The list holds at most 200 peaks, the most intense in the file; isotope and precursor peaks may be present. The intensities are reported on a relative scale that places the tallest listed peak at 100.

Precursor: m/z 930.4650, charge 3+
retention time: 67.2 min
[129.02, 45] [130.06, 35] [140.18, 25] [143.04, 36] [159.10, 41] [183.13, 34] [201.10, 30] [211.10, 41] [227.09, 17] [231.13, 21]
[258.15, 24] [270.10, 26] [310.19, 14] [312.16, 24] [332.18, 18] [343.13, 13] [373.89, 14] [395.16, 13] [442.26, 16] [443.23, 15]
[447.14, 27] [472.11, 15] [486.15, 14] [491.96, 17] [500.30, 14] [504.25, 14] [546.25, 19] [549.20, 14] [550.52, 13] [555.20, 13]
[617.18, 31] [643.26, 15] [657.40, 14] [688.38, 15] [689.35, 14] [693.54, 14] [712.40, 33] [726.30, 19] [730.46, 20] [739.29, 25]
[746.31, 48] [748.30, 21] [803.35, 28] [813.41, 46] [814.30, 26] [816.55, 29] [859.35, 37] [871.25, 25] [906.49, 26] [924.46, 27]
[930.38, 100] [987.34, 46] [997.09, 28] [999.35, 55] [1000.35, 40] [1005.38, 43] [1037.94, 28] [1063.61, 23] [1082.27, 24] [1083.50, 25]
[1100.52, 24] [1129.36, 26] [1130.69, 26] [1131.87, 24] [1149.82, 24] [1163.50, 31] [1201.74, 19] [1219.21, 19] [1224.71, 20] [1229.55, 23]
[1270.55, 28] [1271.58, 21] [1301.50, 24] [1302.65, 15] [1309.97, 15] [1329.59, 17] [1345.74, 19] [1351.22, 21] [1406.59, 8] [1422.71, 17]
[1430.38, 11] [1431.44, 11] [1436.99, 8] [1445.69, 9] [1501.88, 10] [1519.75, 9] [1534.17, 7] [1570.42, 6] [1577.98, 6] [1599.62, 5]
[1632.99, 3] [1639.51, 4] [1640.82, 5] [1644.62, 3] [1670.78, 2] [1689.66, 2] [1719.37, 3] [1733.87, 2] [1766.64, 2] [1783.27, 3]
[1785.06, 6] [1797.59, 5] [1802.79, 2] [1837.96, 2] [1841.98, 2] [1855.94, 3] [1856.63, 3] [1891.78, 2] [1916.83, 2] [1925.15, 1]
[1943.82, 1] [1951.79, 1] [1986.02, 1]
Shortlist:
* SAVFSDAQKAPELSEEIQLEAVDNAK, probability 0.99
PTMs: none | Formula: C120H193N31O45 | Intensity explained: 25% | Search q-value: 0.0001 | Organism: Mus musculus | Observed mass: 2788.373 Da | Order not fixed by the main ion series: S1-A2, F4-S5, D6-K9, P11-L13, S14-E15, N24-K26
Explained peaks:
  129.02 y1-H2O
  159.10 b2
  258.15 b3
  332.18 y3
  373.89 y7^2+
  447.14 y4
  546.25 y5
  617.18 y6
  746.31 y7
  859.35 y8
  924.46 parent-H2O^3+
  987.34 y9
  1005.38 b10
  1100.52 y10
  1149.82 y21^2+
  1163.50 b22-H2O^2+ or b22-NH3^2+
  1229.55 y11
  1445.69 y13
  1670.78 y15-NH3
  1689.66 b16
  1802.79 b17
  1837.96 y17-H2O
  1855.94 y17

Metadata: Sample species: Mus musculus. The sample: strain: Swiss; material: brain synaptic membrane fraction; time: postnatal day 15; extract: co-immunoprecipitation, on-bead tryptic digest. The proteins underwent trypsin digestion. Spectra were acquired by HCD fragmentation; the instrument was Orbitrap Fusion. Fragments were measured at unit resolution, so match them within 0.5 m/z.